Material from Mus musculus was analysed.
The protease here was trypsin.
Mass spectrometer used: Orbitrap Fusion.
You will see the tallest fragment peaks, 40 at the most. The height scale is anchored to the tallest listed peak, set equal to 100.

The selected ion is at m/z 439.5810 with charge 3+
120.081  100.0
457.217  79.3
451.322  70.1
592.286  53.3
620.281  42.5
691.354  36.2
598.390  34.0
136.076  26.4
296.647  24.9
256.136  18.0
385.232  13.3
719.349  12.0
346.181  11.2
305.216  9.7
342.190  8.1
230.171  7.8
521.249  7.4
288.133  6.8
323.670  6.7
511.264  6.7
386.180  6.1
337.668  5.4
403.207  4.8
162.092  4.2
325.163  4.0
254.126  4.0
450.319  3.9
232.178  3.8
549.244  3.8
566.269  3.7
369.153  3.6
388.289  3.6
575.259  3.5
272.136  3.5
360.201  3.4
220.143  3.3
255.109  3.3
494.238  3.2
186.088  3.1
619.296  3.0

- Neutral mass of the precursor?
  The neutral mass is 1315.721 Da, from (m/z − 1.00728) × 3.

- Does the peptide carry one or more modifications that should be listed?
  Yes, the following: a TMTpro tag on K8.

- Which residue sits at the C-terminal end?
  Residue: lysine (K).

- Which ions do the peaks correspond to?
  y_1 +K[TMTpro] at 451.322, y_2 +F at 598.390, b_2 +AN at 186.088, b_3 +R at 342.190, b_4 +D at 457.217, b_5 +Y at 620.281, b_6 +V at 719.349, b_3-NH3 at 325.163, a_5 at 592.286, a_6 at 691.354, internal RD at 272.136, internal NRD at 386.180, internal NRDY at 549.244, immonium F at 120.081, immonium Y at 136.076, intact tag at 305.216

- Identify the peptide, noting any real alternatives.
  1. ANRDYVFK[TMTpro], 99%

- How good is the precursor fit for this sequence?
  Calculation gives m/z 439.5809, hence an error of +0.2 ppm.